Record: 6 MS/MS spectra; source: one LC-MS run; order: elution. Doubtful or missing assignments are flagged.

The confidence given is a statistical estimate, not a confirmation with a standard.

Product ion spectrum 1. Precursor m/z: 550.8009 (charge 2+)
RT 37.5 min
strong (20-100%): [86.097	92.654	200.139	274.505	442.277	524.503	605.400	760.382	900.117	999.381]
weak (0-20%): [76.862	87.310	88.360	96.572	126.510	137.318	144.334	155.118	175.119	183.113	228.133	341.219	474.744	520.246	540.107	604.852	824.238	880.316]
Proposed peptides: no confident match

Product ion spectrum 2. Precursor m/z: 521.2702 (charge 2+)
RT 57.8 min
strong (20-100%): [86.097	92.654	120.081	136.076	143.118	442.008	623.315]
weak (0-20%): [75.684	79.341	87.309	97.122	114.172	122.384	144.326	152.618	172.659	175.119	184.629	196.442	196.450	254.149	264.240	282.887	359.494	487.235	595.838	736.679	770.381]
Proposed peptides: no reliable match

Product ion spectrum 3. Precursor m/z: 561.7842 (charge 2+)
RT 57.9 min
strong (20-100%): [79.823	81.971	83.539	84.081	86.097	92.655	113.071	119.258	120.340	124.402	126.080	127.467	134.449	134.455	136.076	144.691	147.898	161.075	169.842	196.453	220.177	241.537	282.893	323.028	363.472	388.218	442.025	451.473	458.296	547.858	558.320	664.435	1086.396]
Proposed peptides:
1. GMYNVGLPSGK [60%]
Explained peaks: y4 388.218 | y6 558.320 | a2 161.075 | imm(K-NH3) 84.081 | imm(L/I) 86.097 | imm(Y) 136.076

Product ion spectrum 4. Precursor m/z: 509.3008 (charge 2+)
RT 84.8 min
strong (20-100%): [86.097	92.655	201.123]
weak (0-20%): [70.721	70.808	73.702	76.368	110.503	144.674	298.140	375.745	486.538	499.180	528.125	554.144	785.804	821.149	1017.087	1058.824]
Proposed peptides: no peptide assigned

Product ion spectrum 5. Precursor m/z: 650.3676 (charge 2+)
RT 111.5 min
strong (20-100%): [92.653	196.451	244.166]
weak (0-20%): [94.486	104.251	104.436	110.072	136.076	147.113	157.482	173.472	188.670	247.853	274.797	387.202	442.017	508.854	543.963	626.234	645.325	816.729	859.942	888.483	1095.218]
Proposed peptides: unknown

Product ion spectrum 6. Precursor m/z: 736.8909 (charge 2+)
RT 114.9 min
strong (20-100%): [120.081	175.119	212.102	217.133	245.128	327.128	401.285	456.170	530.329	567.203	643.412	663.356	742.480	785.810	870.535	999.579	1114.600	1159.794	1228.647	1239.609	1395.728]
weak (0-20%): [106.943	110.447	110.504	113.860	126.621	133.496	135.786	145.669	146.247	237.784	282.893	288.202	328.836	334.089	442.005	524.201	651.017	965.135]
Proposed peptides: none found

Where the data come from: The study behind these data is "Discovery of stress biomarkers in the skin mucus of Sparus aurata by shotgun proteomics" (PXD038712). The analysed material came from Sparus aurata. The sample: material: skin mucus; treatment: hypoxia. The proteins underwent trypsin digestion. Acquisition was done on Q Exactive.